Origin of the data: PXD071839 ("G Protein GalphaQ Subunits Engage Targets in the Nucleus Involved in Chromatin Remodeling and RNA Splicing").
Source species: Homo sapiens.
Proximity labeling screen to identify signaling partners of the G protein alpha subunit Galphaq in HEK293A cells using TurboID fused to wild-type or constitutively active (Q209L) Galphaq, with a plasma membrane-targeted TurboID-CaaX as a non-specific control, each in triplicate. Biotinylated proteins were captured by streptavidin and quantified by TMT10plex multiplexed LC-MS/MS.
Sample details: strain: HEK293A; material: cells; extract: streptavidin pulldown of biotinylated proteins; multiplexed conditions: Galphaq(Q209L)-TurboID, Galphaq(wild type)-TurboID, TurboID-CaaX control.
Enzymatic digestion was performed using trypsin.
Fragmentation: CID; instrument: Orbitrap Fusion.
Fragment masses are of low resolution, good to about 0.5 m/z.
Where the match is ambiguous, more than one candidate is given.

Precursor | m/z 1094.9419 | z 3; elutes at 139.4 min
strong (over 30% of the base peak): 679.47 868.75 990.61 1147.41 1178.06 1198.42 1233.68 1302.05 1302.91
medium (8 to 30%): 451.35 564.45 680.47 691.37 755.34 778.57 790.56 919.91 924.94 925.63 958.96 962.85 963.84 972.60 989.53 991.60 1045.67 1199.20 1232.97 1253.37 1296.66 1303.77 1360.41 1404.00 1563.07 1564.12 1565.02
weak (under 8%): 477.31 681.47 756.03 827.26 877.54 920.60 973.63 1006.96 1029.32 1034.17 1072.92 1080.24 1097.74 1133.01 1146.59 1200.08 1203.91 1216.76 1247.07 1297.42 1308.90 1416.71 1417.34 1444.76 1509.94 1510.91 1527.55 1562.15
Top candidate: [+304.2071]-GDVDVSLPEVEGEMK[+304.2071]VPDVDIK[+304.2071]
Probability: 99%
Next best: n/a
Theoretical neutral mass: 3281.7886 Da; Mass error: +4.6 ppm; Matched intensity: 49%; Precursor neutral mass: 3281.804 Da
Assignments: y1 (451.35), y2 (564.45), y3 (679.47), y4 (778.57), y9^2 (827.26), y11^2 (919.91), y13^2 (1034.17), y16^2 (1203.91), y18^2 (1296.66), y20^2 (1404.00), b2 (477.31), b4 (691.37), b5 (790.56), b6 (877.54), b9 (1216.76), b11 (1444.76), b15^2 (1097.74), b18^2 (1253.37), b19^2 (1302.91), b20^2 (1360.41), b7-H2O or y6-H2O (972.60), y6 or b7 (990.61), y15^2 or b16^2 (1147.41), y3 M+1 (680.47)